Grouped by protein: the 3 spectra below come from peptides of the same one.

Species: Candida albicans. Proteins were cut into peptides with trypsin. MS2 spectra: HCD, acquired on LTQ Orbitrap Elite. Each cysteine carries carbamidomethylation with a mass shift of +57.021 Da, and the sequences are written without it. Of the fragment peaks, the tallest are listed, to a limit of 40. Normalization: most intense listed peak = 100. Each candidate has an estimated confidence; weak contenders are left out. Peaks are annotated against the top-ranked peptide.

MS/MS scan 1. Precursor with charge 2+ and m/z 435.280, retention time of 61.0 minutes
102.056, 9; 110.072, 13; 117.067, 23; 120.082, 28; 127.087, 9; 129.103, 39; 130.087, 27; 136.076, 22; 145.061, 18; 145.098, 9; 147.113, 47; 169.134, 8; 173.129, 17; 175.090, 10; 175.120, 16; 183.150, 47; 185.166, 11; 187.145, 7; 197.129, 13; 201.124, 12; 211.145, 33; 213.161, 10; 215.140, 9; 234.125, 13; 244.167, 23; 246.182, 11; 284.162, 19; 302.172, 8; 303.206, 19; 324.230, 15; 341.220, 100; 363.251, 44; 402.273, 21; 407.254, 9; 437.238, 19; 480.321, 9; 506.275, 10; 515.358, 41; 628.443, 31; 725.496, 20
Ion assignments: y1 +K (147.113) | y2 +V (246.182) | y3 +G (303.206) | y4 +V (402.273) | y5 +L (515.358) | y6 +L (628.443) | y7 +P (725.496) | y7++ (363.251) | b2 +GS (145.061) | y1-H2O (129.103) | y1-NH3 (130.087) | a2 (117.067) | internal PLL (324.230) | internal PLLVG (480.321)
Suggested sequence: GSPLLVGVK
Estimated probability: 99%
Other contenders: none found

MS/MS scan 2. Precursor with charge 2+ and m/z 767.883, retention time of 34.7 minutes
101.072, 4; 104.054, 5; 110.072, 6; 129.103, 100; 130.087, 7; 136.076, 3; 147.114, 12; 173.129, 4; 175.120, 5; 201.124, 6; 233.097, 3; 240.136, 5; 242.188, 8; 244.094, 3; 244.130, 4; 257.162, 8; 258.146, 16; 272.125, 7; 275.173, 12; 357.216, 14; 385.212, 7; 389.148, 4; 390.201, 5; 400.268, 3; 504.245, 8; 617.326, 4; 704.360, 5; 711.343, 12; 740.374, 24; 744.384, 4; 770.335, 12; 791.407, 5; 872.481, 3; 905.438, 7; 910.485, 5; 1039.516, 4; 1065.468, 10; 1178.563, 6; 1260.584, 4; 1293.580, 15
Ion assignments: y1 +K (147.114) | y2 +Q (275.173) | y3 +D (390.201) | y4 +N (504.245) | y5 +L (617.326) | y6 +S (704.360) | y8 +NS (905.438) | y9 +C (1065.468) | y10 +L (1178.563) | y11 +D (1293.580) | y12++ +K (711.343) | b2 +IK (242.188) | b3 +D (357.216) | y1-H2O (129.103) | y1-NH3 (130.087) | y2-H2O (257.162) | y2-NH3 (258.146) | internal DLC (389.148) | imm(Q) (101.072)
Suggested sequence: IKDLCNSSLNDQK
Estimated probability: 99%
Other contenders: none found

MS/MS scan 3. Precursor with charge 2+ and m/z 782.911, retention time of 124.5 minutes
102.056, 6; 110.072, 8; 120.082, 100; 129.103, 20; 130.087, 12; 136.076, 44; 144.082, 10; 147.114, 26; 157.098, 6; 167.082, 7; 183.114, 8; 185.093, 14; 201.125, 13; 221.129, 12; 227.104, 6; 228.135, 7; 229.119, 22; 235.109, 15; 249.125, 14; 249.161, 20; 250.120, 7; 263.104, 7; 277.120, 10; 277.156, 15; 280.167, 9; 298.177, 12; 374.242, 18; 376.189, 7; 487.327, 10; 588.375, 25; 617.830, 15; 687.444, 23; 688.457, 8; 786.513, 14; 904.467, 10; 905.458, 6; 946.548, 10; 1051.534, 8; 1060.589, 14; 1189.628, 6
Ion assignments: y1 +K (147.114) | y4 +GGL (374.242) | y5 +L (487.327) | y6 +T (588.375) | y7 +V (687.444) | y8 +V (786.513) | y9 +C (946.548) | y10 +N (1060.589) | y11 +E (1189.628) | b2 +ID (229.119) | b3 +F (376.189) | y1-H2O (129.103) | y1-NH3 (130.087) | a2 (201.125) | internal LGG (228.135) | internal DF-CO (235.109) | internal FE-CO (249.125) | internal DF (263.104) | internal FE (277.120) | imm(E) (102.056) | imm(F) (120.082)
Suggested sequence: IDFENCVVTLGGLK
Estimated probability: 99%
Other contenders: none found

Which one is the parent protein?
Glutamine--fructose-6-phosphate aminotransferase [isomerizing] (GFA1, P53704).

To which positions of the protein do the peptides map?
GSPLLVGVK (208-216), IDFENCVVTLGGLK (374-387), IKDLCNSSLNDQK (557-569).

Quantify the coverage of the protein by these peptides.
36 of 713 residues, which is 5%.